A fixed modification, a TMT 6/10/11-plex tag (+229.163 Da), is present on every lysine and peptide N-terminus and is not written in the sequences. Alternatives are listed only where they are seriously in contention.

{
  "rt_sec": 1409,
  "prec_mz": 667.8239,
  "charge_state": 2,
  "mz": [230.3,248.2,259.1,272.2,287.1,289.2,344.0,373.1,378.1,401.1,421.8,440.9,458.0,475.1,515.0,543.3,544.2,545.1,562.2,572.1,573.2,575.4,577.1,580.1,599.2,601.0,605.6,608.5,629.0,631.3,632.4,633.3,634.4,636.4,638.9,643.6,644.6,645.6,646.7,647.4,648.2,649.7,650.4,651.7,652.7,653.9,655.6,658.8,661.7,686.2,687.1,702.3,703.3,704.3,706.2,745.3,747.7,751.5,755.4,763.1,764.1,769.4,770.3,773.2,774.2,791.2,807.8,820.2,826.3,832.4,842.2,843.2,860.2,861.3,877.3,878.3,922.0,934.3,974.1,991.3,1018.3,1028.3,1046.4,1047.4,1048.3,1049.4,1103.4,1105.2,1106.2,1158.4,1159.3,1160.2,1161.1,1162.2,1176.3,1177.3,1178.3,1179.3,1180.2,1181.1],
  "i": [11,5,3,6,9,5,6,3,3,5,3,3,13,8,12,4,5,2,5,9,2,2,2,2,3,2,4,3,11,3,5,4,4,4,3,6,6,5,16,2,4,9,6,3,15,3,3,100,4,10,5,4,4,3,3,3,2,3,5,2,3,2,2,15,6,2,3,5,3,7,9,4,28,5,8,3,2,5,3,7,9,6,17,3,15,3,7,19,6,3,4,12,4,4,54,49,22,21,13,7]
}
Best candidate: GGGGGGGGSSWGGR
Certainty: very strong
Not ruled out: none found
Mods: only the fixed ones; Formula: C51[13C]4H84N19[15N]O19; Calculated monoisotopic mass: 1333.6326 Da; Precursor mass error: +0.5 ppm; Matched intensity: 47%; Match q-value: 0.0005; From protein: Heterogeneous nuclear ribonucleoprotein A0 (HNRNPA0, Q13151); Organism: Homo sapiens
Marked peaks: 259.1 a1; 287.1 b1; 289.2 y3; 344.0 b2; 401.1 b3; 458.0 b4; 475.1 y4; 515.0 b5; 562.2 y5; 572.1 b6; 573.2 b6 isotope; 629.0 b7; 658.8 prec-H2O^2+; 686.2 b8; 687.1 b8 isotope; 706.2 y7; 763.1 y8; 773.2 b9; 774.2 b9 isotope; 820.2 y9; 842.2 b10-H2O; 843.2 b10-H2O isotope; 860.2 b10; 861.3 b10 isotope; 877.3 y10; 878.3 y10 isotope; 934.3 y11; 991.3 y12; 1018.3 a11; 1028.3 b11-H2O; 1046.4 b11; 1047.4 b11 isotope; 1048.3 y13; 1049.4 y13 isotope; 1103.4 b12; 1160.2 b13; 1161.1 b13 isotope

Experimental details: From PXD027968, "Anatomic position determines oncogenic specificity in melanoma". Source species: Homo sapiens. Sample details: strain: WM3918; material: melanoma cells; genotype: CRKL overexpression; extract: anti-V5 immunoprecipitation; multiplexed groups: V5-tagged CRKL bait (6 replicates) and untagged CRKL control (5 replicates). The digestion used trypsin. Note that the data were acquired on Orbitrap Fusion Lumos with CID fragmentation. The fragment scans are low resolution (about ±0.5 m/z).